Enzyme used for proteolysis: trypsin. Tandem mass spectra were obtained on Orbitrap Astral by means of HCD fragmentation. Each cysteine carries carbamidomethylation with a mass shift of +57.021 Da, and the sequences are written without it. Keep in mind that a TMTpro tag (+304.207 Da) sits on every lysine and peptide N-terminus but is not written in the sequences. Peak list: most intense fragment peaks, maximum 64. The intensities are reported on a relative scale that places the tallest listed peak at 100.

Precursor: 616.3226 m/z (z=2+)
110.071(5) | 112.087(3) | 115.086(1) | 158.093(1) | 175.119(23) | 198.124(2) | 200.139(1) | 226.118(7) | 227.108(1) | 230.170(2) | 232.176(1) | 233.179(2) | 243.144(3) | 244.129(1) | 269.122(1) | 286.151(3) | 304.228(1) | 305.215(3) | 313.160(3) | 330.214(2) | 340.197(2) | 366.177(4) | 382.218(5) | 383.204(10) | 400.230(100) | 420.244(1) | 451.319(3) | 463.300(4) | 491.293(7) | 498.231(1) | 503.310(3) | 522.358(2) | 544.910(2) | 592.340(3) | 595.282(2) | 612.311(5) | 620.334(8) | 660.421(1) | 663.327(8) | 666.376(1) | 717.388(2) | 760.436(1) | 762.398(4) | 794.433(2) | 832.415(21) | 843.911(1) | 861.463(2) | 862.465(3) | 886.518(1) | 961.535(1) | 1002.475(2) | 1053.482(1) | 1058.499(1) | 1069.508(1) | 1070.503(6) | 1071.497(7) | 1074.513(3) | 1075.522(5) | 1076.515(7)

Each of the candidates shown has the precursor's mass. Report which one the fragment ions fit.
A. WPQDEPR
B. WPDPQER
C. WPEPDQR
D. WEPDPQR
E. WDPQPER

Option D.

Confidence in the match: fairly confident
Annotated peaks: 400.230 (y3), 175.119 (y1), 832.415 (b4), 383.204 (y3-NH3), 620.334 (b2), 491.293 (b1), 226.118 (PQ internal), 612.311 (y5), 382.218 (y3-H2O), 463.300 (a1), 112.087 (imm(R-NH3)), 305.215 (whole tag), 592.340 (a2), 286.151 (y2-NH3), 717.388 (b3), 595.282 (y5-NH3), 198.124 (PQ-CO internal), 498.231 (y4-NH3), 158.093 (y1-NH3)